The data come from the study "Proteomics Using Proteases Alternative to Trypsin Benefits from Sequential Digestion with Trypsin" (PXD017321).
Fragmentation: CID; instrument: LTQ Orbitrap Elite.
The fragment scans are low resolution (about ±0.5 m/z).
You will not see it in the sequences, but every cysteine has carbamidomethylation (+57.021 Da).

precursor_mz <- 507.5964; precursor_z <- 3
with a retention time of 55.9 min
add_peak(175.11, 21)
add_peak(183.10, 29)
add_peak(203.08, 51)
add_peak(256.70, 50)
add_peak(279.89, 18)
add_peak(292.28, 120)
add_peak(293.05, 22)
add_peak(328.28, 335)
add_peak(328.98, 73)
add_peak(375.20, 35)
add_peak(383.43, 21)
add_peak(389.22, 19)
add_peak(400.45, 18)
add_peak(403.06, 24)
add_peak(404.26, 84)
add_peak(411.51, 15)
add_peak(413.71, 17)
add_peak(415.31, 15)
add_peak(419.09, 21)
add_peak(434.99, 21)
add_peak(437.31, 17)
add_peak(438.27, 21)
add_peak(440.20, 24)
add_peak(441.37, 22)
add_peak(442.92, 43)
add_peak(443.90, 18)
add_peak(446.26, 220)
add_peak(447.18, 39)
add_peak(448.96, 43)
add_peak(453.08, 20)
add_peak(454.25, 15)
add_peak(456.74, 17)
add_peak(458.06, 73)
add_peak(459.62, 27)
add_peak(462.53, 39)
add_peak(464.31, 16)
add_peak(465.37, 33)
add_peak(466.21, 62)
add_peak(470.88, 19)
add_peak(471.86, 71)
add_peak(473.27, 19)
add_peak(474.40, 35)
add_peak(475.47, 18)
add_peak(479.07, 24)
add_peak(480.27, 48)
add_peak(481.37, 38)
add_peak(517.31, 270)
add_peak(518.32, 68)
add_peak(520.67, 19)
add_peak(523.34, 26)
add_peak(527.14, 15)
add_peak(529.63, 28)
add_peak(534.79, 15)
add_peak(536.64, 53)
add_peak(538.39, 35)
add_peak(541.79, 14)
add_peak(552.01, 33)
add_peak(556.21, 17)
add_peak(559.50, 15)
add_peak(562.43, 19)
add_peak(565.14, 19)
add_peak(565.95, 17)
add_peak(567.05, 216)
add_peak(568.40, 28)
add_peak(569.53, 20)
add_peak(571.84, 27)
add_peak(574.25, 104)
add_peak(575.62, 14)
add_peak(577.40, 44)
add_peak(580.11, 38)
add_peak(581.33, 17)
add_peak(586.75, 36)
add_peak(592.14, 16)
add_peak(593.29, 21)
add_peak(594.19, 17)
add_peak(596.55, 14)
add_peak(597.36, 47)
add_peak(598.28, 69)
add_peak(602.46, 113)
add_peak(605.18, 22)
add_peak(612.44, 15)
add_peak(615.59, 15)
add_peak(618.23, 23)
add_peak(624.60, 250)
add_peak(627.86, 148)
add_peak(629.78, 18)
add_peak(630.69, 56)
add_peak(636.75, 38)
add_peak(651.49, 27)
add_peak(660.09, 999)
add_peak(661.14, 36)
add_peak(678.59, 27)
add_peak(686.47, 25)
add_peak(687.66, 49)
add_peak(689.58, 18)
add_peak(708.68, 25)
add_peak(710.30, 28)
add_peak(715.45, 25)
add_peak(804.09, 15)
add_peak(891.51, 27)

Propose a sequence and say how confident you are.
1. TTADLKNM(ox)IAAARE, probability 99%

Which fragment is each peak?
175.11: a2
203.08: b2
375.20: y3
517.31: y5
518.32: y5 13C
567.05: y10++
574.25: b11++
602.46: a6
624.60: y11++
660.09: y12++

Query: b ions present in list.
b2 and b11.

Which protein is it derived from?
Probable 5-methyltetrahydropteroyltriglutamate--homocysteine methyltransferase (met26, Q9UT19), residues 745 to 758.

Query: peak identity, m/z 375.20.
Ion y3 is the peak at m/z 375.20: the last 3 residues (ARE), charge 1+.

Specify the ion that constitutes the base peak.
The ion at m/z 660.09 is y12++, corresponding to the last 12 residues (ADLKNMIAAARE), charge 2+.